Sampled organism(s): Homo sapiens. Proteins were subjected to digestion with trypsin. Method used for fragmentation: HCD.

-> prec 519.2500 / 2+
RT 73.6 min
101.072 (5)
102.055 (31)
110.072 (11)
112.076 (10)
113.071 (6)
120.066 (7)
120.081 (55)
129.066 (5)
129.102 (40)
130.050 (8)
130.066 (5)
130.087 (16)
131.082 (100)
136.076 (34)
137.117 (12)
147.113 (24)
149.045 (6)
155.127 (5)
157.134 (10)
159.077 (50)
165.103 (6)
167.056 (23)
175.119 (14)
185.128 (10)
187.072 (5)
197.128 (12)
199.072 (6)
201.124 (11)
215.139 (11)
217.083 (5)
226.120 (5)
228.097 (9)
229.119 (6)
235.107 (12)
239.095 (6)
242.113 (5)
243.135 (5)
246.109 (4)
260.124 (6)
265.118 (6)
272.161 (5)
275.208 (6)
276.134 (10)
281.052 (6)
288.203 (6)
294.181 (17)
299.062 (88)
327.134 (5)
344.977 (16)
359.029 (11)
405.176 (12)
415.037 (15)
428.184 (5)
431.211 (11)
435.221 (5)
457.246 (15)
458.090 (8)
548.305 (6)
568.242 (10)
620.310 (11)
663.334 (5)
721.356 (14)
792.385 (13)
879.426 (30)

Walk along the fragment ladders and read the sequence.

Precursor m/z 519.2500 at 2+ works out to 1036.485 Da neutral mass.

The y series goes from the C-terminus, and its starting value is water plus a proton (19.018):
y1 147.113: +128.095 = K
y2 294.181: +147.068 = F
y3 457.246: +163.065 = Y
y4 620.310: +163.064 = Y
y5 721.356: +101.046 = T
y7 879.426: +158.070 = a gap, perhaps A + S, or G + T
From: last y ion; to: whole peptide (MH+); difference: 158.07 = a gap, perhaps A + S, or G + T

Starting from a proton (1.007), the b series reads from the N-terminus:
b2 159.077: +158.070 = a gap, perhaps A + S, or G + T
b3 246.109: +87.032 = S

Between the cleavages of b 246.109 and y 721.356, by the precursor mass: 71.03 = A

Result: (158.070 Da)SATYYFK, incomplete where a mass is shown.

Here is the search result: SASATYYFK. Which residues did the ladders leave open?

158.070 = SA (calculated 158.069)
The whole peptide comes to 1036.487 Da, against 1036.485 measured.

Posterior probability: 0.99
Identified fragments:
y1: 147.113
y2: 294.181
y3: 457.246
y4: 620.310
y5: 721.356
y7: 879.426
b2: 159.077
b3: 246.109
y1-H2O: 129.102
y1-NH3: 130.087
y7-H2O^2+: 431.211
b3-H2O: 228.097
a2: 131.082
internal SAT-H2O: 242.113
internal SAT: 260.124
internal TY: 265.118
internal YY: 327.134
internal TYY: 428.184
Imm-F: 120.081
Imm-Y: 136.076